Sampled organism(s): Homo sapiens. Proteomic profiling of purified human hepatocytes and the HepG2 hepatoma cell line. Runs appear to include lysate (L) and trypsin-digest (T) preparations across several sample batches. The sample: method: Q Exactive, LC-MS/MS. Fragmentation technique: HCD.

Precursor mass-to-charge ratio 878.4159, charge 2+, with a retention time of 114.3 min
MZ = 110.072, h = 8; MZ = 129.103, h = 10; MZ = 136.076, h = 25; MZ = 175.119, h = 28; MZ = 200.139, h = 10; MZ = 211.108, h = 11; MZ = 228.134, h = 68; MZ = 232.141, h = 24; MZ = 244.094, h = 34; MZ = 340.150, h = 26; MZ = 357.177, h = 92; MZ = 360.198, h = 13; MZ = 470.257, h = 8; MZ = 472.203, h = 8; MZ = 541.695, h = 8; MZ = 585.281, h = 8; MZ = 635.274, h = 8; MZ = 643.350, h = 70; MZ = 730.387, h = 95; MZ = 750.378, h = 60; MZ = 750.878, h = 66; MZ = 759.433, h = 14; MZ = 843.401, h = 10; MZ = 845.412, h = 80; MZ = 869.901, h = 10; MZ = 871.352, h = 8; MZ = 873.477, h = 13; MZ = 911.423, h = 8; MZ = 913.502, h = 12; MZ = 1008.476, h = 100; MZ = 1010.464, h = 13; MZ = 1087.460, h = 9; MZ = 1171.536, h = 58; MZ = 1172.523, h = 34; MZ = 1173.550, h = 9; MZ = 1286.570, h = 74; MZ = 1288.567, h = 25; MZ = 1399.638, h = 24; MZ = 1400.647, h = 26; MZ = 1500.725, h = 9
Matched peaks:
y1 +R 175.12
y3 +NA 360.20
y6 +PSV 643.35
y7 +S 730.39
y8 +D 845.41
y9 +Y 1008.48
y10 +Y 1171.54
y11 +D 1286.57
y12 +L 1399.64
b2 +LN 228.13
b3 +E 357.18
b4 +L 470.26
b5 +D 585.28
b7 +YY 911.42
y11-NH3++ 635.27
b2-NH3 211.11
b3-NH3 340.15
a2 200.14
parent-NH3++ 869.90
internal NE 244.09
internal NELD 472.20
imm. Y 136.08
y12 13C 1400.65
Best hit: LNELDYYDSPSVNAR, probability 0.99
Molecular formula: C76H114N20O28 | Theoretical neutral mass: 1754.8111 Da | Backbone bonds with an ion: 10 of 14 | Organism: Homo sapiens | Neutral mass: 1754.817 Da